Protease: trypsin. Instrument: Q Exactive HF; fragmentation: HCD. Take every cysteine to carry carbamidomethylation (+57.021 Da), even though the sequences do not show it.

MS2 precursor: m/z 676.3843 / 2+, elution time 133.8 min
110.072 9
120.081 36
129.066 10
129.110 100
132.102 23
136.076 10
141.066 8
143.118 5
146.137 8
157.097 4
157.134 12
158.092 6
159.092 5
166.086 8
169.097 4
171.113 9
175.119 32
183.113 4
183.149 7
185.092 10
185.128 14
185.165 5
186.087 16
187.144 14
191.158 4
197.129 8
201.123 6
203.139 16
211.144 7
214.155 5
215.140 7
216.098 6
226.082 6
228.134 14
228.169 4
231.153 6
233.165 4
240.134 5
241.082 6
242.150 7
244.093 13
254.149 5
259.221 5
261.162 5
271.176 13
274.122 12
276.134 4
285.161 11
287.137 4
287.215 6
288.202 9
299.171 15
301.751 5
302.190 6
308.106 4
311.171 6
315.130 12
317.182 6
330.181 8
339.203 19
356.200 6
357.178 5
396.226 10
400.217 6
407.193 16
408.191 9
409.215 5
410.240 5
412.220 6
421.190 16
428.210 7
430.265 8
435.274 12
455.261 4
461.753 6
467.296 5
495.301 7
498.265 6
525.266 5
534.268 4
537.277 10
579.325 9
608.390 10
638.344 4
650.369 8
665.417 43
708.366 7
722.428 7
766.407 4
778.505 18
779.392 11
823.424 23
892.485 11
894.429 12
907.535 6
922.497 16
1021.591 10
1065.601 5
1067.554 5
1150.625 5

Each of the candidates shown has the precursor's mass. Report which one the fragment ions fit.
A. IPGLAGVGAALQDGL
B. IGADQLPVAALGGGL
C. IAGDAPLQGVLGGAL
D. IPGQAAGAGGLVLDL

C, namely IAGDAPLQGVLGGAL.

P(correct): 0.99
Fragment assignments:
132.102 y1
157.134 a2
185.128 b2
203.139 y2
214.155 a3
242.150 b3
299.171 y4-H2O
317.182 y4
357.178 b4
400.217 a5
428.210 b5
430.265 y5
525.266 b6
638.344 b7
766.407 b8
823.424 b9
907.535 y10-NH3
922.497 b10
1150.625 y13-NH3